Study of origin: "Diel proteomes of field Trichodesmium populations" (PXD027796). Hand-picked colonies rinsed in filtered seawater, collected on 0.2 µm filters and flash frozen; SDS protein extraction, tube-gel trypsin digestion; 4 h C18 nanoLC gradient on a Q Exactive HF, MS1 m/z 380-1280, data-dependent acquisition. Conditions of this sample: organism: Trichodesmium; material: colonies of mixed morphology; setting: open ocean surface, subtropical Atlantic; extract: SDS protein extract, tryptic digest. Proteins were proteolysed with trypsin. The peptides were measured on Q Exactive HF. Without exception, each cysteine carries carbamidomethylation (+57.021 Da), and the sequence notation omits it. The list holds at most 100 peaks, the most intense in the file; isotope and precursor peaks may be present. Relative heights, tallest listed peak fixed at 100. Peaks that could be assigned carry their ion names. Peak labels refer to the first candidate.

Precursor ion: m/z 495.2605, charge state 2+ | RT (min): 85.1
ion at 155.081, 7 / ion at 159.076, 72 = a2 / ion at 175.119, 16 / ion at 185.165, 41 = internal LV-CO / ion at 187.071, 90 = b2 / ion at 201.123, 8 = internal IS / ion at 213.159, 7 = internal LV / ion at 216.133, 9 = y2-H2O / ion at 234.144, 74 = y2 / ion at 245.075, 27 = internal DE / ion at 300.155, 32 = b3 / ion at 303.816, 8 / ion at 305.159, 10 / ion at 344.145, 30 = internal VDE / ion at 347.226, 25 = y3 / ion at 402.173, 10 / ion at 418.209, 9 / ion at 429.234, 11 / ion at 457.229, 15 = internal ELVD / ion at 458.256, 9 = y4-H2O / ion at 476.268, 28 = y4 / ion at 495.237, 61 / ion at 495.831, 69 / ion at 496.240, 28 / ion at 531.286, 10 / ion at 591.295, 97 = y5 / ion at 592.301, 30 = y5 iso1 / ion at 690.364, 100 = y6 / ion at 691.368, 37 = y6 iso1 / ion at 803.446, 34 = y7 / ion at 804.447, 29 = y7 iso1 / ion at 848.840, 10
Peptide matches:
#1 GELVDEISK, probability 99%
PTMs: none
Molecular formula: C42H72N10O17
Calculated monoisotopic mass: 988.5077 Da
Matched intensity: 76%
Bond coverage: 6 of 8
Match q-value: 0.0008
Precursor neutral mass: 988.506 Da